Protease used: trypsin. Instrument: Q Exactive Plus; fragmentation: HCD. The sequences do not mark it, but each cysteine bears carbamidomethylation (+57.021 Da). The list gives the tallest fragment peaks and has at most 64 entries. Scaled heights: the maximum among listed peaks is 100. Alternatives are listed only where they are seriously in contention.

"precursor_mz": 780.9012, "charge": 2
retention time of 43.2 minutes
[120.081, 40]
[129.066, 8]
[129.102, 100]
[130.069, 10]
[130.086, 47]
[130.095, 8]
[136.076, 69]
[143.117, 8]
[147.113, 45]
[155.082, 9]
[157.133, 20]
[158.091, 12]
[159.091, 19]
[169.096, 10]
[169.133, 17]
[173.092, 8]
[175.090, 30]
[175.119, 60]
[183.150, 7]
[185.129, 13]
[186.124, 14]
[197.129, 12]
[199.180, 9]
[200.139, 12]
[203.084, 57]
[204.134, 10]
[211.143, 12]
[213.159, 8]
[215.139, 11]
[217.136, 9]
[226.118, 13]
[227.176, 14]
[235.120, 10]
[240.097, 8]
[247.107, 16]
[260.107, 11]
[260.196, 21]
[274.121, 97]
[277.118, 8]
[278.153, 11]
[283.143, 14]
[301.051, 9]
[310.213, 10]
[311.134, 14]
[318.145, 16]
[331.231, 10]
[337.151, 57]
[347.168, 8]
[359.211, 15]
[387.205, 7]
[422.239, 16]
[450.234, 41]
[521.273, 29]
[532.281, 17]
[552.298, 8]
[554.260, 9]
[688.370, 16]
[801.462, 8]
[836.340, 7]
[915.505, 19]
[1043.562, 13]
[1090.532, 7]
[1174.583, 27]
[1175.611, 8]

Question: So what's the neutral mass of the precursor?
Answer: 1559.788 Da, obtained as 2 × (m/z − 1.00728).

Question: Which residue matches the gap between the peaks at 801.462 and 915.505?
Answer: Taking the difference yields 114.043, in agreement with asparagine (N), residue mass 114.043.

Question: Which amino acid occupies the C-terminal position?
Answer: R = arginine.

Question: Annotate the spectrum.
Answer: y1 +R 175.12 | y3 +GD 347.17 | y5 +GK 532.28 | y7 +GV 688.37 | y8 +L 801.46 | y9 +N 915.51 | y10 +Q 1043.56 | y11 +M 1174.58 | b2 +MA 203.08 | b3 +A 274.12 | b4 +I 387.21 | y1-17 158.09 | a2 175.09 | a4 359.21

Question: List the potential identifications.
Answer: MAAIMQNLGVGKGDR
Estimated probability: 0.99

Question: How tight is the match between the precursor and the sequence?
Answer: The mass error is -2.2 ppm, as the calculated m/z is 780.9029.

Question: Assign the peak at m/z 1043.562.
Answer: Assignment for m/z 1043.562: y10, i.e. the last 10 residues (QNLGVGKGDR), charge 1+.